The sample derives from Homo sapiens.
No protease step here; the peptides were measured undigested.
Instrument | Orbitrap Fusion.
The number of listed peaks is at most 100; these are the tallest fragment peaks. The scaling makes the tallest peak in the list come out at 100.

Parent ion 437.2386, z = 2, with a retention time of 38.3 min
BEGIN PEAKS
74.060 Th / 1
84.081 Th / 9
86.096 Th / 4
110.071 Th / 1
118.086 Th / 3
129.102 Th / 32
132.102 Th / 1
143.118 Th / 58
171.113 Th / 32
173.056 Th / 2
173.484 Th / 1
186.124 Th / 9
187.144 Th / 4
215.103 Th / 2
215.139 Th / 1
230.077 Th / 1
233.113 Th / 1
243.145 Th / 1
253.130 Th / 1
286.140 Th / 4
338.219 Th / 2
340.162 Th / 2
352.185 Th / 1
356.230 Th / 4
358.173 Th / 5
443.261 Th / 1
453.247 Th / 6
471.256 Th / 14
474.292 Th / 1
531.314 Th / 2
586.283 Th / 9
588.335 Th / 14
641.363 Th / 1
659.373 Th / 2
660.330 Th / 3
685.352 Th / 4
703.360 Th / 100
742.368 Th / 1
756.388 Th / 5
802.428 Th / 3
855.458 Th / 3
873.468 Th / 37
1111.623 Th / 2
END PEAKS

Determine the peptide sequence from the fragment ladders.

Precursor m/z 437.2386 at 2+ works out to 872.463 Da neutral mass.

y series from the C-terminal end, starting value H2O + H+ (19.018):
y1 118.086: +99.068 = V
y2 233.113: +115.027 = D
y4 474.292: +241.179 = a gap (could be K + L/I, in either order)
y5 531.314: +57.022 = G
y6 588.335: +57.021 = G
y7 703.360: +115.025 = D
y8 802.428: +99.068 = V
From the end of the y ladder to the whole peptide (MH+): 71.04 = A

b series, N-terminal end first, starting from the mass of a proton (1.007):
b2 171.113: +170.106 = a gap (could be A + V, or G + L/I, in either order)
b3 286.140: +115.027 = D
b? 641.363: +355.223 = a stretch that the mass alone does not identify
b? 756.388: +115.025 = D
From: last b ion; to: whole peptide (MH+ - H2O); difference: 99.07 = V

Reading, N- to C-terminus: AVDGG<241.179>DV (unresolved stretches are given as masses).

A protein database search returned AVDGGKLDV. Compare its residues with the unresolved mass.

Gap 241.179 -> KL (241.179)
Calculated mass 872.460 Da; observed 872.463 Da.

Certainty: near certain, 99%
Assignments:
84.08  K-17 immonium
86.10  L/I immonium
118.09  y1
143.12  a2
171.11  b2
173.06  internal DG
186.12  internal GK
215.10  y2-18
230.08  internal DGG
233.11  y2
243.15  internal GGK
286.14  b3
352.19  y7^2
356.23  internal GGKL
358.17  internal DGGK
474.29  y4
531.31  y5
588.34  y6
641.36  b7
685.35  y7-18
703.36  y7
756.39  b8
802.43  y8
873.47  prec